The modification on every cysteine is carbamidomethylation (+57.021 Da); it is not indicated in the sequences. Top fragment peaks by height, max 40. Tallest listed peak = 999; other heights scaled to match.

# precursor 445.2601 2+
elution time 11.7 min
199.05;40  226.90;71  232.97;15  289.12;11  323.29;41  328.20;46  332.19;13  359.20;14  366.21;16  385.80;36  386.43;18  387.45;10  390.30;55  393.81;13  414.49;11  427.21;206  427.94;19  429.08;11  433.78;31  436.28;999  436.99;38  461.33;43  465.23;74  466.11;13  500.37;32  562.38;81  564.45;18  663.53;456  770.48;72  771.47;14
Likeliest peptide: ILTTATNR
Match probability: 99%
Modifications: none
Chemical formula: C37H68N12O13
Error: +3.1 ppm
Explained intensity: 70%
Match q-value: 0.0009
Order not fixed by the main ion series: T6-R8
Peak labels: 436.28: parent-H2O 2+, 663.53: y6, 562.38: y5, 390.30: y3, 328.20: b3, 461.33: y4, 323.29: y6-H2O 2+, 500.37: b5

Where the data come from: The study examines how salt (NaCl) concentration in the growth medium affects squalene metabolism in the thraustochytrid Thraustochytrium sp. ATCC 26185. Cells grown at 0 and 5 g/L NaCl were harvested at the point of highest specific squalene productivity and compared by fractionated proteomics. Recorded for this sample: organism: Thraustochytrium sp; strain: ATCC 26185; material: cells; treatment: NaCl 0 g/L. Digestion enzyme: trypsin. These are CID spectra. MS2 resolution: low (0.5 m/z tolerance).